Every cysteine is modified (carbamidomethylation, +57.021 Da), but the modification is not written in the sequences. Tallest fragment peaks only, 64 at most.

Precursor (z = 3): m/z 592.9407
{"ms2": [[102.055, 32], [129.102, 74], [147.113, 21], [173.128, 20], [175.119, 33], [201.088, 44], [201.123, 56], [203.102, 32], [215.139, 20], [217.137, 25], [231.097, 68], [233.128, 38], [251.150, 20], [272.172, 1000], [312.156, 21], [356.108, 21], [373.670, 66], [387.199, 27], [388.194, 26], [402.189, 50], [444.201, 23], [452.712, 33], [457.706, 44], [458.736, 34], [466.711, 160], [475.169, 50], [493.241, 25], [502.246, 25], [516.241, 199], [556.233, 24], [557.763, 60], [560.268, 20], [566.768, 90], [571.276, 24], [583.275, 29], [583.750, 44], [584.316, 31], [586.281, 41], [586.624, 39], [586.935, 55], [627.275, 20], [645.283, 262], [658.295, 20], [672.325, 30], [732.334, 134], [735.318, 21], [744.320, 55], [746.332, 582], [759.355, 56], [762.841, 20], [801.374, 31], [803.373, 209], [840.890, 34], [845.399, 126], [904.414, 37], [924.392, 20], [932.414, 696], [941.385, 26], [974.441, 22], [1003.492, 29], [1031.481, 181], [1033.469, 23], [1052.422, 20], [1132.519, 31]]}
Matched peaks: 175.119: y1 +R, 272.172: y2 +P, 387.199: y3 +D, 516.241: y4 +E, 645.283: y5 +E, 746.332: y6 +T, 373.670: y6(2+), 845.399: y7 +V, 974.441: y8 +E, 201.123: b3(2+) +MLR, 732.334: b6 +DSE, 803.373: b7 +A, 402.189: b7(2+), 932.414: b8 +E, 466.711: b8(2+), 1031.481: b9 +V, 566.768: b10(2+) +T, 627.275: y5-H2O, 457.706: b8-H2O(2+), 557.763: b10-H2O(2+), 744.320: b13-H2O(2+), 217.137: a2, 904.414: a8, 1003.492: a9, 586.935: prec-H2O(3+), 201.088: internal EA, 203.102: internal TE-CO, 231.097: internal TE, 475.169: internal TEED, 102.055: Imm-E
Interpretation: MLRDSEAEVTEEDPR
P(correct): 99%
PTMs: none
Elemental formula: C71H117N21O30S
Order not fixed by the main ion series: M1-R3, D4-E6

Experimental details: Recorded for this sample: run type: standard. The fragments were produced by HCD. These are synthetic peptides, not a digest.